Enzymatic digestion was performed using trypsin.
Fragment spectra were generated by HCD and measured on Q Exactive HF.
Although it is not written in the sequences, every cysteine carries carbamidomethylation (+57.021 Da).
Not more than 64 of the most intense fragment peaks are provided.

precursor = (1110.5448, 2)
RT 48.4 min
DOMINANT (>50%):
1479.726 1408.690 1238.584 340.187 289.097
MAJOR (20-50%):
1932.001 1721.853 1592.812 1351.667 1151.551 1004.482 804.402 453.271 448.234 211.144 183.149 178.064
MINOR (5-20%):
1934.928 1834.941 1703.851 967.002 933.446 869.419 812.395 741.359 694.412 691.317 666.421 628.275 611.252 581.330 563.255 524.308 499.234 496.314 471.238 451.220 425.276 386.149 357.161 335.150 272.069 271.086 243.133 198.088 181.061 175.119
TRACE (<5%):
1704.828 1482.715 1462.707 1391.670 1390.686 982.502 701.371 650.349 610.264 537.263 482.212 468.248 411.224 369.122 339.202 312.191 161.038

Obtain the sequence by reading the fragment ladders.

Precursor: m/z 1110.5448; charge: 2+; neutral mass: 2219.075 Da.

y series (read from the C-terminus; start 19.018, water plus a proton):
y1 175.119: +156.101 = R
y2 335.150: +160.031 = C(+57.02)
y3 448.234: +113.084 = L/I
y4 563.255: +115.021 = D
y5 691.317: +128.062 = Q
y6 804.402: +113.085 = L/I
y7 933.446: +129.044 = E
y8 1004.482: +71.036 = A
y9 1151.551: +147.069 = F
y10 1238.584: +87.033 = S
y11 1351.667: +113.083 = L/I
y12 1408.690: +57.023 = G
y13 1479.726: +71.036 = A
y14 1592.812: +113.086 = L/I
y15 1721.853: +129.041 = E
y16 1834.941: +113.088 = L/I
y17 1932.001: +97.060 = P
The whole peptide (MH+) lies 288.08 above the last y ion, matching a gap that may be C(+57.02) + Q (this step gives no order)

b series, N-terminal end first, starting from the mass of a proton (1.007):
b2 289.097: +288.090 = a gap that may be C(+57.02) + Q (this step gives no order)
b3 386.149: +97.052 = P
b4 499.234: +113.085 = L/I
b5 628.275: +129.041 = E
b6 741.359: +113.084 = L/I
b7 812.395: +71.036 = A
b8 869.419: +57.024 = G
b9 982.502: +113.083 = L/I

Result: <288.090>PLELAGLSFAELQDLCR, incomplete where a mass is shown. Read L as L or I.

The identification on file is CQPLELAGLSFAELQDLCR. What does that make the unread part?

C[Carbamidomethyl]Q weighs 288.089, for the gap of 288.090.
Total: 2219.071 Da calculated, 2219.075 Da from the precursor.

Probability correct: 0.99
Assignments: 175.119 -> y1 +R, 335.150 -> y2 +C, 448.234 -> y3 +L, 563.255 -> y4 +D, 691.317 -> y5 +Q, 804.402 -> y6 +L, 933.446 -> y7 +E, 1004.482 -> y8 +A, 1151.551 -> y9 +F, 1238.584 -> y10 +S, 1351.667 -> y11 +L, 1408.690 -> y12 +G, 1479.726 -> y13 +A, 1592.812 -> y14 +L, 1721.853 -> y15 +E, 1834.941 -> y16 +L, 1932.001 -> y17 +P, 289.097 -> b2 +CQ, 386.149 -> b3 +P, 499.234 -> b4 +L, 628.275 -> b5 +E, 741.359 -> b6 +L, 812.395 -> b7 +A, 869.419 -> b8 +G, 982.502 -> b9 +L, 1390.686 -> y12-H2O, 1391.670 -> y12-NH3, 1462.707 -> y13-NH3, 1703.851 -> y15-H2O, 1704.828 -> y15-NH3, 271.086 -> b2-H2O, 272.069 -> b2-NH3, 369.122 -> b3-NH3, 482.212 -> b4-NH3, 610.264 -> b5-H2O, 611.252 -> b5-NH3, 471.238 -> a4, 183.149 -> PL-CO internal, 211.144 -> PL internal, 243.133 -> LE internal, 339.202 -> QPL internal, 340.187 -> PLE internal, 453.271 -> PLEL internal, 468.248 -> QPLE internal, 524.308 -> PLELA internal, 581.330 -> PLELAG internal